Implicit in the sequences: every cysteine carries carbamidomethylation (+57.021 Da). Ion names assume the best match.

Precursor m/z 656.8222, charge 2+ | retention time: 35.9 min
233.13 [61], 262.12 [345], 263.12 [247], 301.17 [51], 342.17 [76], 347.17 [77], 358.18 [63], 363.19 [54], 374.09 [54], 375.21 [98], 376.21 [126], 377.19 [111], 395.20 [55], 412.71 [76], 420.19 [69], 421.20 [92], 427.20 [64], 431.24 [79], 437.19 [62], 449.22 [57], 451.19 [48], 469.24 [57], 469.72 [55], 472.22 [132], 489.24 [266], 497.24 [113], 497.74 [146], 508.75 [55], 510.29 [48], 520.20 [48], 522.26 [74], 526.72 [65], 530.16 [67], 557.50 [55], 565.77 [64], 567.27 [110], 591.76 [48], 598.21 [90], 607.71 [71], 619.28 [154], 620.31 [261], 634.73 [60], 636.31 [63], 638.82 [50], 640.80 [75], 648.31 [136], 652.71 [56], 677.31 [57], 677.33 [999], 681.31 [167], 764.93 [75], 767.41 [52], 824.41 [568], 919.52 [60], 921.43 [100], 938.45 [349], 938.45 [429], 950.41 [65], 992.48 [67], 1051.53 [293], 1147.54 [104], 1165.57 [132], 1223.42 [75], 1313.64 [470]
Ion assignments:
m/z 395.20: y4+
m/z 620.31: y6+
m/z 677.33: y7+
m/z 824.41: y8+
m/z 412.71: y8++
m/z 938.45: y9+
m/z 469.72: y9++
m/z 1051.53: y10+
m/z 1165.57: y11+
m/z 262.12: b2+
m/z 375.21: b3+
m/z 489.24: b4+
m/z 636.31: b5+
m/z 377.19: y4-H2O+
m/z 921.43: y9-NH3+
m/z 358.18: b3-NH3+
m/z 472.22: b4-NH3+
m/z 619.28: b5-NH3+
m/z 648.31: p-NH3++
m/z 342.17: int NIN
Best candidate: FNINFGPQHPAA
Match confidence: 0.99
PTMs: none | Elemental formula: C61H85N17O16 | Precursor mass error: -4.7 ppm | Share of listed intensity explained: 52% | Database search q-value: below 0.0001 | Protein: NADH-quinone oxidoreductase subunit D (nuoD, Q9A6X4) | Organism: Caulobacter vibrioides | Termini: one end was not made by the enzyme | Order not shown by the fragments: P7-Q8, H9-A12

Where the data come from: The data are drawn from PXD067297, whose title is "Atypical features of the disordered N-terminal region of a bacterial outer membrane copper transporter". The sample was sourced from Caulobacter vibrioides NA1000. Experimental condition: strain: NA1000; medium: PYE. The digestion used trypsin. Recorded on timsTOF Pro.